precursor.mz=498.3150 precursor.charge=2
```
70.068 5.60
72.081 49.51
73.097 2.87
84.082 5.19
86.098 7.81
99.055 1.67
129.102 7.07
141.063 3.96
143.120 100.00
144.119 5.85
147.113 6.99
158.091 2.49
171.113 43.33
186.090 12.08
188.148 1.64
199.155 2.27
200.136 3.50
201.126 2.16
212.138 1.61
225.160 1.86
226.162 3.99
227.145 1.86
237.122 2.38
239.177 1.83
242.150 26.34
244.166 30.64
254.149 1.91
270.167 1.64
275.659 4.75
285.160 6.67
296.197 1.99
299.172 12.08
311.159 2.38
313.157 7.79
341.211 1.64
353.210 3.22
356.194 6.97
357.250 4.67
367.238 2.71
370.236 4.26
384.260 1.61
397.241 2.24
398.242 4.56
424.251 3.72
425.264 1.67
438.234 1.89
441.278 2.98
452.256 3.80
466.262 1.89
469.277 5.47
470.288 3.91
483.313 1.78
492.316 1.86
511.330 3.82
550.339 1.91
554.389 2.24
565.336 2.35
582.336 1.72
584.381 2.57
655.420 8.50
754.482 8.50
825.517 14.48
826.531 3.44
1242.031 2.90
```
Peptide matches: {"AVAVANILPK": 0.99}
Mass error: -2.1 ppm
Matched intensity: 76%
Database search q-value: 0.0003
Source protein: Sperm-associated antigen 6 isoform X1 (411495, A0A7M7R5I7)
Position in protein: 373-382
Residues the ladder does not order: A1-V2, N6-I7
Peak labels:
P immonium	70.068
V immonium	72.081
K-NH3 immonium	84.082
L/I immonium	86.098
y1-H2O	129.102
a2	143.120
y1	147.113
int. AN-CO	158.091
b2	171.113
int. AN	186.090
y2-NH3	227.145
b3	242.150
y2	244.166
int. VAN	285.160
int. ANI	299.172
int. AVAN	356.194
y3	357.250
int. VANI	398.242
y5	584.381
y6	655.420
y7	754.482
y8	825.517
y8 13C	826.531

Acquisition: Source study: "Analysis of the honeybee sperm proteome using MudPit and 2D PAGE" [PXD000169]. The analysed material came from Apis mellifera. For digestion, trypsin was used.